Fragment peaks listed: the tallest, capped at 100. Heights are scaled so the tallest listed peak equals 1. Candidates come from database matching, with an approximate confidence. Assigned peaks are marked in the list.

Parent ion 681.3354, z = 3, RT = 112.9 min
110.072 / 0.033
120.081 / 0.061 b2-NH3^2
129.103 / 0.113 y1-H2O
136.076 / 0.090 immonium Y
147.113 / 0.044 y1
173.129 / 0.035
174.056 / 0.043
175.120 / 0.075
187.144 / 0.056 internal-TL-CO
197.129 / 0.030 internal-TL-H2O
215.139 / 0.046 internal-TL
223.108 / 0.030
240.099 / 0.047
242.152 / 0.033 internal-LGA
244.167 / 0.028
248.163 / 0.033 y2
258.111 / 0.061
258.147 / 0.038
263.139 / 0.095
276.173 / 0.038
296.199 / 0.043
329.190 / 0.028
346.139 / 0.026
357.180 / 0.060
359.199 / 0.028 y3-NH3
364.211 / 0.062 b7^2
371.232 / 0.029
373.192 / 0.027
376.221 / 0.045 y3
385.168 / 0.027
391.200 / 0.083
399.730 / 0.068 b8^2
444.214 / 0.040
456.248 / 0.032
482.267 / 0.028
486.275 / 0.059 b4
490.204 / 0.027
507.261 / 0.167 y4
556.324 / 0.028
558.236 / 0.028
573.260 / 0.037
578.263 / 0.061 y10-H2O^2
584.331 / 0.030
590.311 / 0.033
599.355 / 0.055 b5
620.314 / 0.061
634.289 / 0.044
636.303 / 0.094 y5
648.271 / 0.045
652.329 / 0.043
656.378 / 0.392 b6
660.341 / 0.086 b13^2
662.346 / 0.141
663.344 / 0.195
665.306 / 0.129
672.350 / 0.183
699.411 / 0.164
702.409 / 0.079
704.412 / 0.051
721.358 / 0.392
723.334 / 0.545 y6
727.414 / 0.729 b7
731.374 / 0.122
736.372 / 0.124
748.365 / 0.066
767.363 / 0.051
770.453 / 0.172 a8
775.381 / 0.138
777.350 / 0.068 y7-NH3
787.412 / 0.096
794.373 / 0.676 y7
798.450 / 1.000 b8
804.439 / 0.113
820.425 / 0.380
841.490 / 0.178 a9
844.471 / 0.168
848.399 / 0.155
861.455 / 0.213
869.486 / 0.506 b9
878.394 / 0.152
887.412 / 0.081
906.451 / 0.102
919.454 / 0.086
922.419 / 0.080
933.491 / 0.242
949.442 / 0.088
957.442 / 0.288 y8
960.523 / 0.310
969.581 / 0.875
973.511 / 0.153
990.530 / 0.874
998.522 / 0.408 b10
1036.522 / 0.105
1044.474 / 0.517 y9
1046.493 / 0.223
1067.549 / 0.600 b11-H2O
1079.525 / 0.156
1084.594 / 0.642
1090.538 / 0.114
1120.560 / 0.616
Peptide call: RVETLGAAAESYASEMQTK
Match confidence: secure, 99%
Mods: none; Chemical formula: C85H140N24O32S; Calculated mass: 2040.9786 Da; Share of listed intensity explained: 44%; Backbone bonds with an ion: 15 of 18; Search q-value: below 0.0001; Precursor neutral mass: 2040.984 Da; Stretches of unproven order: R1-T4

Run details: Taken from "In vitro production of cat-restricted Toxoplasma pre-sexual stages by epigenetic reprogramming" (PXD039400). The study covers Homo sapiens and Toxoplasma gondii RH. Sample details: strain: RH AP2XII-1 mAID / AP2XI-2 mAID; material: infected human foreskin fibroblast cells; genotype: AP2XII-1 and AP2XI-2 conditional double knockdown (auxin-inducible degron); treatment: indole-3-acetic acid (AP2 depletion); time: 48 h; medium: DMEM with 10% fetal bovine serum. The enzyme used for digestion was trypsin. Acquired on Q Exactive HF.